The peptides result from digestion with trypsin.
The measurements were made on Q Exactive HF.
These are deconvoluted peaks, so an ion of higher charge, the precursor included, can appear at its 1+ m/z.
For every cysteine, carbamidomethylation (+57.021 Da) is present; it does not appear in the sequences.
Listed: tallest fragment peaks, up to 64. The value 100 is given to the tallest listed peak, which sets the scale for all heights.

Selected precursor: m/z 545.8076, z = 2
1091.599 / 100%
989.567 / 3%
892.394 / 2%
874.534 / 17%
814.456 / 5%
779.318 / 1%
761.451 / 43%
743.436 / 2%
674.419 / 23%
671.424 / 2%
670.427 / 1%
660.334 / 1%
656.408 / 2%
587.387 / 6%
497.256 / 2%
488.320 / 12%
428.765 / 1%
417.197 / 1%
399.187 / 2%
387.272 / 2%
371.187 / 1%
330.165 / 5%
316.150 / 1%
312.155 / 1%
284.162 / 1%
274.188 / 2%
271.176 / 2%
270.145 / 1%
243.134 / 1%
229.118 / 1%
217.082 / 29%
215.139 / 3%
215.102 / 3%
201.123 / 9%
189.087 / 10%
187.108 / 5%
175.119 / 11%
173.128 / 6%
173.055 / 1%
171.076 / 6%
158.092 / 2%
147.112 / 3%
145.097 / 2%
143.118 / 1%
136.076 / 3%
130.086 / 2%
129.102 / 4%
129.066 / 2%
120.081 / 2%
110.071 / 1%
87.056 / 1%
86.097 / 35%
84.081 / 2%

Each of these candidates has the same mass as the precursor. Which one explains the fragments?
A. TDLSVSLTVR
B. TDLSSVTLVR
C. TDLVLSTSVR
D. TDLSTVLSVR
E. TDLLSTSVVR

Pick B, TDLSSVTLVR. Compare the matched b and y ions: 10 for A, 12 for B, 7 for C, 9 for D and 7 for E.

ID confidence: 99%
Ions assigned:
175.119 → y1+
274.188 → y2+
387.272 → y3+
488.320 → y4+
587.387 → y5+
674.419 → y6+
761.451 → y7+
874.534 → y8+
989.567 → y9+
217.082 → b2+
330.165 → b3+
417.197 → b4+
158.092 → y1-NH3+
656.408 → y6-H2O+
743.436 → y7-H2O+
428.765 → y8-H2O++
312.155 → b3-H2O+
399.187 → b4-H2O+
189.087 → a2+
173.128 → LS-CO internal
187.108 → SV internal
201.123 → LS internal
215.139 → TL internal
229.118 → DL internal
316.150 → DLS internal
86.097 → imm L/I